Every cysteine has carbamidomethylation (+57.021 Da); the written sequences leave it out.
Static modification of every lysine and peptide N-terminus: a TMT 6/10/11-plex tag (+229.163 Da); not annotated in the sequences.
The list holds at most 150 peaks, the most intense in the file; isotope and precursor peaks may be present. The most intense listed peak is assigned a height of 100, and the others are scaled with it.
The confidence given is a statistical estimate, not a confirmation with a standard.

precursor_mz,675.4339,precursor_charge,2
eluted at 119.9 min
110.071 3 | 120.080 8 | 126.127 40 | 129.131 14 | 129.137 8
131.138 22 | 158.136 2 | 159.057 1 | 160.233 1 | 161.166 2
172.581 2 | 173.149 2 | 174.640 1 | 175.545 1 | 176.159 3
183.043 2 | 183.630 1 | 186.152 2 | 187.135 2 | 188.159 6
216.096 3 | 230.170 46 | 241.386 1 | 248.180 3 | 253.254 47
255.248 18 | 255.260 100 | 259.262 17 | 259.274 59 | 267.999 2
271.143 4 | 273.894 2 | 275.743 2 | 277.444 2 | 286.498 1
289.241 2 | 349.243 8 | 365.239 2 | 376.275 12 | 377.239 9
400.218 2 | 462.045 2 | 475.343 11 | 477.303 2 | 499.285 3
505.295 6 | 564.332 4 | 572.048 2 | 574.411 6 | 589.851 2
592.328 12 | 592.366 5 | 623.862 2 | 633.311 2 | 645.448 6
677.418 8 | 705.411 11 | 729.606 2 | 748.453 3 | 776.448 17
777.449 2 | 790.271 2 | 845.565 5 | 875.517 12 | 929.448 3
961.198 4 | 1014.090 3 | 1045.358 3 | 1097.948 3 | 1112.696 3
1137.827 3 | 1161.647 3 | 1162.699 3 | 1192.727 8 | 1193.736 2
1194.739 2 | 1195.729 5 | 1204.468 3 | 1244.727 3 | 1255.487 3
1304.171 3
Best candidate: FQSLAVVK
Probability: 99%
Modified residues: only the fixed ones; Monoisotopic mass: 1348.8484 Da; Mass error: +3.6 ppm; Matched intensity: 42%; Cleavages seen: 7 of 7; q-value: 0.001; Species: Mytilus galloprovincialis; Neutral mass: 1348.853 Da; Residues the ladder does not order: none
Peak assignments: y1 (376.28); y2 (475.34); y3 (574.41); y4 (645.45); y6 (845.57); b1 (377.24); b2 (505.30); b3 (592.33); b4 (705.41); b5 (776.45); b6 (875.52); a1 (349.24); a2 (477.30); a3 (564.33); a4 (677.42); a5 (748.45); QSLA internal (400.22); imm(F) (120.08); cleaved tag (230.17); reporter (126.13); reporter (129.13); reporter (129.14); reporter (131.14); b5 isotope (777.45)

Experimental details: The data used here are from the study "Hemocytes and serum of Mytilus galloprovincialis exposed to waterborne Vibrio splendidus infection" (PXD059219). Sample species: Mytilus galloprovincialis. Sample details: run type: fraction series; material: hemocytes; tmt mix: 5 control and 5 Vibrio splendidus infected pools; fraction: high pH fraction 8. Enzyme: trypsin. The peptides were measured on LTQ Orbitrap Elite.